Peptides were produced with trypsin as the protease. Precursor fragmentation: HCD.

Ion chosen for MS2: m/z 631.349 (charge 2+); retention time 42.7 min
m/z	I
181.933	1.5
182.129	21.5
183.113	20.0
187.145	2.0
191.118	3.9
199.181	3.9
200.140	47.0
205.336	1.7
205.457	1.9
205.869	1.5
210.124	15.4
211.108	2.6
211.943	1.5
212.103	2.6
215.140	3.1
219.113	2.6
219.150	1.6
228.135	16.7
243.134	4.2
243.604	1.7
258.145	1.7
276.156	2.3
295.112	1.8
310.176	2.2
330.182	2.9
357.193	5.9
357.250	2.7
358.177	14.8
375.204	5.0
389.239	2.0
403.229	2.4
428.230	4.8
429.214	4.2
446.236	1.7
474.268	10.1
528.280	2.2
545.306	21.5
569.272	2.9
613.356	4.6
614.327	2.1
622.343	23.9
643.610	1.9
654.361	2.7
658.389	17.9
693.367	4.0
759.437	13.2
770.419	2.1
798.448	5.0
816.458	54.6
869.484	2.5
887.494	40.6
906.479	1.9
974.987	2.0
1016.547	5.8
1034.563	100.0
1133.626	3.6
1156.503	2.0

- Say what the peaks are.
  y3 +LDR 403.229
y4 +A 474.268
y5 +A 545.306
y6 +L 658.389
y7 +T 759.437
y8 +G 816.458
y9 +A 887.494
y10 +F 1034.563
y11 +V 1133.626
b2 +QV 228.135
b3 +F 375.204
b4 +A 446.236
y5-NH3 528.280
y8-H2O 798.448
y9-H2O 869.484
y10-H2O 1016.547
b2-H2O 210.124
b2-NH3 211.108
b3-H2O 357.193
b3-NH3 358.177
b4-H2O 428.230
b4-NH3 429.214
b8-H2O 770.419
a2 200.140
parent-H2O++ 622.343
internal TL-CO 187.145
internal FA-CO 191.118
internal TL 215.140
internal FA 219.113

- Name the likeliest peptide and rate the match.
  1. QVFAGTLAALDR (prob. 99%)

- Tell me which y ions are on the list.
  y3, y4, y5, y6, y7, y8, y9, y10 and y11.

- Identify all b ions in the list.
  b2, b3 and b4.